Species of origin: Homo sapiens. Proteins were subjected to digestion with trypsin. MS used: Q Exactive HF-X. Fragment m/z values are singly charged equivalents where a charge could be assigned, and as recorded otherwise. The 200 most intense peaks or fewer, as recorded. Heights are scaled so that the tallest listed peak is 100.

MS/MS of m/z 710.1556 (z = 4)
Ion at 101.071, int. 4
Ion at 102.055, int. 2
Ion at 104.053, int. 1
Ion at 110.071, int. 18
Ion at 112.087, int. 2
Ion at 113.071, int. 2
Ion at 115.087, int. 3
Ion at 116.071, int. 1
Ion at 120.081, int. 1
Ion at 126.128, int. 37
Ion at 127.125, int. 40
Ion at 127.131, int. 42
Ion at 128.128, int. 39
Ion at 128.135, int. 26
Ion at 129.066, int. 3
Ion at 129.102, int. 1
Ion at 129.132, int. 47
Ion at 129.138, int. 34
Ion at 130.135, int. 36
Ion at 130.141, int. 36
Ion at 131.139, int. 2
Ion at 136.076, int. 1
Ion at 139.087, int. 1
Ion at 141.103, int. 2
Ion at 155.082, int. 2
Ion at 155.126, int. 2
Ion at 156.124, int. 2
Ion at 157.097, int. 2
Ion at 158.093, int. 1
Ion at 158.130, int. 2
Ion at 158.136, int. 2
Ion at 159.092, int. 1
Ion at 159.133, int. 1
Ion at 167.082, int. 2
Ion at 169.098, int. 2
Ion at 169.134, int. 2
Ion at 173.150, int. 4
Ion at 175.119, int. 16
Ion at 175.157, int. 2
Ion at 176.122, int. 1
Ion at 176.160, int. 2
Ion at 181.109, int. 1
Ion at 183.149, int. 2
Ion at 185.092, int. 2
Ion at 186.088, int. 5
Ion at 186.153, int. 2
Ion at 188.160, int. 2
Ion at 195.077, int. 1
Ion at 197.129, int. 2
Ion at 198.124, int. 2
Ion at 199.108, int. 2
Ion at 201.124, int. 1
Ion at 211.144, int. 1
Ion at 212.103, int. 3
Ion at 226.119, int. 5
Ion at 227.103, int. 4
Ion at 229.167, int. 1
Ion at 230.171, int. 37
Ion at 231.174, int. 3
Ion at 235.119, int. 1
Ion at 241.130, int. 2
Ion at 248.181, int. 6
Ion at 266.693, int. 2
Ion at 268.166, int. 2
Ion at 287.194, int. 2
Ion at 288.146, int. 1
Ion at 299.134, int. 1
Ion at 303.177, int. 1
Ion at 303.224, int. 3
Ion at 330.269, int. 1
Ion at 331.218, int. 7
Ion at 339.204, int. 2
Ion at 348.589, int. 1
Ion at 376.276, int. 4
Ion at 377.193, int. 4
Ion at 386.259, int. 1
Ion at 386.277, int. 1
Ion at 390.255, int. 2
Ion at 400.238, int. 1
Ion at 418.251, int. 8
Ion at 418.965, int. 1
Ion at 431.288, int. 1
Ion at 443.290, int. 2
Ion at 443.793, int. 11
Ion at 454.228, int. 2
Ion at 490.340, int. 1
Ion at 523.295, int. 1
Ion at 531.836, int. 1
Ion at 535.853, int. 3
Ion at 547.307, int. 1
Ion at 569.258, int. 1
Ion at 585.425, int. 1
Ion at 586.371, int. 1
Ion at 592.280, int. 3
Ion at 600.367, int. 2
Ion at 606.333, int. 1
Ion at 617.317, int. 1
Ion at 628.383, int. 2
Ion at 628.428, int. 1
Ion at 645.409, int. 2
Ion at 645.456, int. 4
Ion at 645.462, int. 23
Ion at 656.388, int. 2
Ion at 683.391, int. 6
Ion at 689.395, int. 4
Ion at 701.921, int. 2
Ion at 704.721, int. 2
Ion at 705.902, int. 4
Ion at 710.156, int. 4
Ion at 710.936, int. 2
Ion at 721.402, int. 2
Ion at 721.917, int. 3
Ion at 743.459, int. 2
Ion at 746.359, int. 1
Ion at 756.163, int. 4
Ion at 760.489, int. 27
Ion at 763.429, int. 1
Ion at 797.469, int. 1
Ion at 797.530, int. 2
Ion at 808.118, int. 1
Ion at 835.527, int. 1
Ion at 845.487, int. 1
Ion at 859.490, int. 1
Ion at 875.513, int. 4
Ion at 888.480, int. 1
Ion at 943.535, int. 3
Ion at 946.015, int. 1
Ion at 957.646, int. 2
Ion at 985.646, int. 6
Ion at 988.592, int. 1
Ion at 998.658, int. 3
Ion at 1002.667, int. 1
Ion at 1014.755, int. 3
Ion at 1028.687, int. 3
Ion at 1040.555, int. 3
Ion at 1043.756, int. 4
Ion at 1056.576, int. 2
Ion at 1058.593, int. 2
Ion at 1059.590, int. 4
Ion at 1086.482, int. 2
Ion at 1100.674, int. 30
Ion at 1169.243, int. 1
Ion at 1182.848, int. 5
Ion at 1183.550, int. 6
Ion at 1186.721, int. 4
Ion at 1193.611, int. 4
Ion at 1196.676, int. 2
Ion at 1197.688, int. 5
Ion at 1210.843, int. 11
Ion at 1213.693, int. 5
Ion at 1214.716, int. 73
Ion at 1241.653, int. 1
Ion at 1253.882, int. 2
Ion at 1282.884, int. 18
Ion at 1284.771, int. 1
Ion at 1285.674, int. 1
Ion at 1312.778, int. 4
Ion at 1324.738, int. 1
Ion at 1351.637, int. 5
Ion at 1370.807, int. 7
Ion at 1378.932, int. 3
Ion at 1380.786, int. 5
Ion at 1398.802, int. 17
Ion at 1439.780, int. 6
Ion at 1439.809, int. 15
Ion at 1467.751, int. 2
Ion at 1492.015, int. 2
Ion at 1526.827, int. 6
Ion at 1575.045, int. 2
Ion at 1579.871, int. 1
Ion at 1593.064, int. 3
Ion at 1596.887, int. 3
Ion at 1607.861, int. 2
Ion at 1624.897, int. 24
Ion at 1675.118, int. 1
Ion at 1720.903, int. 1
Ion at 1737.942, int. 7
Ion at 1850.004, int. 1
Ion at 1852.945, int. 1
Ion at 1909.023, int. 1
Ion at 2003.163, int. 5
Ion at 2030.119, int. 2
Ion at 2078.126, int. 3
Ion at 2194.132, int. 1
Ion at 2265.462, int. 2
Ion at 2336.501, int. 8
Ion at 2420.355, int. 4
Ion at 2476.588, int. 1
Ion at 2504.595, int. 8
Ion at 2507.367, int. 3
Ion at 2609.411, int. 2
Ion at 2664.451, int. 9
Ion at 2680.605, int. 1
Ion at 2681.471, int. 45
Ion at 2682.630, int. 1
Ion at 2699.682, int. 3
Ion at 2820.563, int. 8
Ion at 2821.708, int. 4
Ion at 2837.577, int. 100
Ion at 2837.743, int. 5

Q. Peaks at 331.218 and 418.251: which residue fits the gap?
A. gap=87.033; residue=serine (S); residue mass=87.032

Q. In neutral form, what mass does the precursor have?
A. It is 2836.593 Da, since (m/z − 1.00728) × 4 gives that value.

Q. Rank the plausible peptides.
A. [+229.1629]-TSPLK[+229.1629]DNPSPEPQLDDIK[+229.1629]R
Certainty: high
Runners-up: none found

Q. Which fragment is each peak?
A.
b7 1214.716
reporter 129.132
reporter 127.131
reporter 127.125
reporter 128.128
reporter 126.128
cleaved tag 230.171
reporter 130.141
reporter 130.135
reporter 129.138
b6 1100.674
y4 760.489
reporter 128.135
b11 1624.897
y3 645.462
b9 1398.802
y1 175.119
y10 1439.809
b2 418.251
y13 1737.942
b1 331.218
a9 1370.807
y11 1526.827
b5 985.646
b7-NH3 1197.688
b9-H2O 1380.786
y5 875.513
precursor 4+ 710.156
a7 1186.721
precursor-NH3 4+ 705.902
immonium Q 101.071
y17 2420.355
a1 303.224
b15 2078.126
cleaved tag 13C 231.174
reporter 131.139
b4 628.383
y4-NH3 743.459
b11-NH3 1607.861
b8 2+ 656.388
PQLD internal 454.228
a5 957.646
a2 390.255
immonium E 102.055
immonium R-NH3 112.087
y8-NH3 1196.676
PQL internal 339.204
y2 2+ 266.693
y13-NH3 1720.903
b13 1850.004
PQLDD internal 569.258
PLK[+229.1629]DN internal 797.469
NPS internal 299.134
b2-H2O 400.238
y1-NH3 158.093
y6 988.592
y1 13C 176.122
y9-H2O 1324.738